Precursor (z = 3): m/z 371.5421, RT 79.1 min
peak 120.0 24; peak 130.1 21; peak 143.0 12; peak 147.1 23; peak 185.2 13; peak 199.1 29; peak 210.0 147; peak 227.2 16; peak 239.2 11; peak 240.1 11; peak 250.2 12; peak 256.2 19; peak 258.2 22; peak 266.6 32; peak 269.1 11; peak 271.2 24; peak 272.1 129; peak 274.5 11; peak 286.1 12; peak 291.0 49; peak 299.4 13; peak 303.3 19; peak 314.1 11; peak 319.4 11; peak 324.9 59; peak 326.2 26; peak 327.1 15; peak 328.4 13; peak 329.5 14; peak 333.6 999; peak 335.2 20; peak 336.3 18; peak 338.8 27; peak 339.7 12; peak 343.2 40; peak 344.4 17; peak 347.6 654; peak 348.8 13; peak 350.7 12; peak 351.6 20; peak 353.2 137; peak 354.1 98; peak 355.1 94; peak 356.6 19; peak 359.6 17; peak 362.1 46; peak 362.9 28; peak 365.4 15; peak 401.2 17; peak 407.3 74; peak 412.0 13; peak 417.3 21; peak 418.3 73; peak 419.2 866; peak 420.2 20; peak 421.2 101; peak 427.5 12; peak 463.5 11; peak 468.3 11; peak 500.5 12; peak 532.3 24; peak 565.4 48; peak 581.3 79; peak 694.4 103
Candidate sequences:
  LR(+10.01)DWLFSR(+10.01) | secure, 99%
Mods: a heavy SILAC label on R2 and a heavy SILAC label on R8
Chemical formula: C39[13C]12H77N7[15N]8O12
Calculated mass: 1111.6042 Da
Intensity explained: 48%
Backbone bonds with an ion: 4 of 7
Neutral mass: 1111.604 Da
Stretches of unproven order: L1-R2, D3-W4, S7-R8
Assignments:
peak 120.0 24 <immonium F>; peak 130.1 21 <unassigned>; peak 143.0 12 <unassigned>; peak 147.1 23 <unassigned>; peak 185.2 13 <unassigned>; peak 199.1 29 <unassigned>; peak 210.0 147 <y3++>; peak 227.2 16 <unassigned>; peak 239.2 11 <unassigned>; peak 240.1 11 <unassigned>; peak 250.2 12 <unassigned>; peak 256.2 19 <unassigned>; peak 258.2 22 <unassigned>; peak 266.6 32 <y4++>; peak 269.1 11 <unassigned>; peak 271.2 24 <unassigned>; peak 272.1 129 <y2>; peak 274.5 11 <unassigned>; peak 286.1 12 <unassigned>; peak 291.0 49 <unassigned>; peak 299.4 13 <unassigned>; peak 303.3 19 <unassigned>; peak 314.1 11 <unassigned>; peak 319.4 11 <unassigned>; peak 324.9 59 <unassigned>; peak 326.2 26 <unassigned>; peak 327.1 15 <unassigned>; peak 328.4 13 <unassigned>; peak 329.5 14 <unassigned>; peak 333.6 999 <unassigned>; peak 335.2 20 <unassigned>; peak 336.3 18 <unassigned>; peak 338.8 27 <unassigned>; peak 339.7 12 <unassigned>; peak 343.2 40 <unassigned>; peak 344.4 17 <unassigned>; peak 347.6 654 <b5++>; peak 348.8 13 <unassigned>; peak 350.7 12 <unassigned>; peak 351.6 20 <unassigned>; peak 353.2 137 <unassigned>; peak 354.1 98 <unassigned>; peak 355.1 94 <unassigned>; peak 356.6 19 <unassigned>; peak 359.6 17 <unassigned>; peak 362.1 46 <unassigned>; peak 362.9 28 <unassigned>; peak 365.4 15 <unassigned>; peak 401.2 17 <unassigned>; peak 407.3 74 <unassigned>; peak 412.0 13 <unassigned>; peak 417.3 21 <y6++>; peak 418.3 73 <unassigned>; peak 419.2 866 <y3>; peak 420.2 20 <y3 iso1>; peak 421.2 101 <b6++>; peak 427.5 12 <unassigned>; peak 463.5 11 <unassigned>; peak 468.3 11 <unassigned>; peak 500.5 12 <unassigned>; peak 532.3 24 <y4>; peak 565.4 48 <unassigned>; peak 581.3 79 <b4>; peak 694.4 103 <b5>

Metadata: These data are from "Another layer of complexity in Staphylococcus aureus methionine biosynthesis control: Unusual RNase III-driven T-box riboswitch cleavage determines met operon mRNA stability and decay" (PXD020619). The biological source of the sample is Staphylococcus aureus subsp. aureus str. Newman. Protease used: trypsin. Precursors were fragmented using CID. MS2 resolution: low (0.5 m/z tolerance).